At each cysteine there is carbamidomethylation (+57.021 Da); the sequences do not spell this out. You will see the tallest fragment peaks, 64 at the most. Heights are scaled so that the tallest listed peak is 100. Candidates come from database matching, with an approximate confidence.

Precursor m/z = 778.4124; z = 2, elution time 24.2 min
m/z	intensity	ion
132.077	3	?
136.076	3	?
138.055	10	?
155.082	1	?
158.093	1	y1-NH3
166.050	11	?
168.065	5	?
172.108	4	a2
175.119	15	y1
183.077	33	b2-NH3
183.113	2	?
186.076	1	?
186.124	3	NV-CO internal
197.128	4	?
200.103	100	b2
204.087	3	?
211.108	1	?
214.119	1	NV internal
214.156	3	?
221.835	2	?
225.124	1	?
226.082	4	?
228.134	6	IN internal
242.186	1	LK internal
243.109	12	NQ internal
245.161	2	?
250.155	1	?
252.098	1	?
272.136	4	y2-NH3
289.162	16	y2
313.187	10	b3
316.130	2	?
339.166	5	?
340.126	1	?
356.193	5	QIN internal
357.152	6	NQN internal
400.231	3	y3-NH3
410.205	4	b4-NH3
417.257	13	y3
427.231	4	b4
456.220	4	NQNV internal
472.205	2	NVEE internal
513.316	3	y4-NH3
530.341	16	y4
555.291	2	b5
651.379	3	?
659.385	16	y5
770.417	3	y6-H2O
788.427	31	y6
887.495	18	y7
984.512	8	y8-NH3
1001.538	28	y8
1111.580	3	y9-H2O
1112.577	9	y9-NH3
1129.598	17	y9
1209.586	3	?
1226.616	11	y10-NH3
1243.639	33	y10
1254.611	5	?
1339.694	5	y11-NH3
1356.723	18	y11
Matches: {"AQINQNVEELKNR": "confident, 99%"}
PTMs: none
Formula: C64H110N22O23
Backbone bonds with an ion: 11 of 12
Protein match: Apolipoprotein A-IV (APOA4, F6RZ27)
Residues: 191-203
Precursor neutral mass: 1554.810 Da

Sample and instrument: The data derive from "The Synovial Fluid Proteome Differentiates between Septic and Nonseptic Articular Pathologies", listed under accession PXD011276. Material from Equus caballus was analysed. Sample conditions: material: synovial fluid; health: osteoarthritis; extract: ProteoMiner low-abundance protein enrichment, on-bead tryptic digest. Digestion of the proteins employed trypsin. Tandem mass spectra were obtained on Q Exactive.